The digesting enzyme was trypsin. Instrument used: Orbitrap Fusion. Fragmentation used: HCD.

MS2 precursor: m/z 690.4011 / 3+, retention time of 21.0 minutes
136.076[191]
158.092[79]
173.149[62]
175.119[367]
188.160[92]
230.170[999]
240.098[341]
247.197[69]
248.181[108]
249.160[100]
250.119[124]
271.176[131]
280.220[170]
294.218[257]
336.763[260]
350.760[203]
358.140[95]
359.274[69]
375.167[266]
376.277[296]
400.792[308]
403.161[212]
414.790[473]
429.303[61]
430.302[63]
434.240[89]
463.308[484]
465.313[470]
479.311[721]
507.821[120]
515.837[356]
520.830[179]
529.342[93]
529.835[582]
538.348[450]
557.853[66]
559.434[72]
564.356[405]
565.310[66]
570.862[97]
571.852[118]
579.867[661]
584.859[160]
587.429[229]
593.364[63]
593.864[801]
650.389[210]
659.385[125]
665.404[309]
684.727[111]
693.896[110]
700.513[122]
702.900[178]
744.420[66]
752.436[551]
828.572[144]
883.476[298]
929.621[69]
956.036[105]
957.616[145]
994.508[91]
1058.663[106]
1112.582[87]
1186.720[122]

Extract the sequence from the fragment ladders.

For the precursor at m/z 690.4011 in charge state 3+, the neutral mass is 2068.181 Da.

y-ion ladder, read starting at the C-terminus, from H2O plus a proton (19.018):
y1 376.277: +357.259 = K(+229.16)
y2 463.308: +87.031 = S
y3 564.356: +101.048 = T
y4 665.404: +101.048 = T
y5 752.436: +87.032 = S
y6 883.476: +131.040 = M
y8 1112.582: +229.106 = perhaps Q + T (order unknown)
Subtract the last y ion from the whole peptide (MH+): 956.61 = a gap of unknown composition

b ions: N-terminus first, starting mass one proton (1.007):
b1 587.429: +586.422 = K(+229.16) with the terminal +229.16
b2 700.513: +113.084 = L/I
b3 828.572: +128.059 = Q
b4 957.616: +129.044 = E
b5 1058.663: +101.047 = T
b6 1186.720: +128.057 = Q

The matched peptide reads (tmt)-K(tmt)LQETQMSTTSK(tmt) and has a calculated mass of 2068.181 Da. These steps cannot tell L from I.

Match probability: 99%
Peaks accounted for:
| m/z | ion |
|---|---|
| 376.277 | y1 |
| 463.308 | y2 |
| 564.356 | y3 |
| 665.404 | y4 |
| 752.436 | y5 |
| 883.476 | y6 |
| 1112.582 | y8 |
| 587.429 | b1 |
| 294.218 | b1(2+) |
| 700.513 | b2 |
| 350.760 | b2(2+) |
| 828.572 | b3 |
| 414.790 | b3(2+) |
| 957.616 | b4 |
| 479.311 | b4(2+) |
| 1058.663 | b5 |
| 529.835 | b5(2+) |
| 1186.720 | b6 |
| 593.864 | b6(2+) |
| 659.385 | b7(2+) |
| 702.900 | b8(2+) |
| 994.508 | y7-NH3 |
| 520.830 | b5-H2O(2+) |
| 584.859 | b6-H2O(2+) |
| 693.896 | b8-H2O(2+) |
| 744.420 | b9-H2O(2+) |
| 559.434 | a1 |
| 929.621 | a4 |
| 684.727 | p-NH3(3+) |
| 230.170 | whole tag |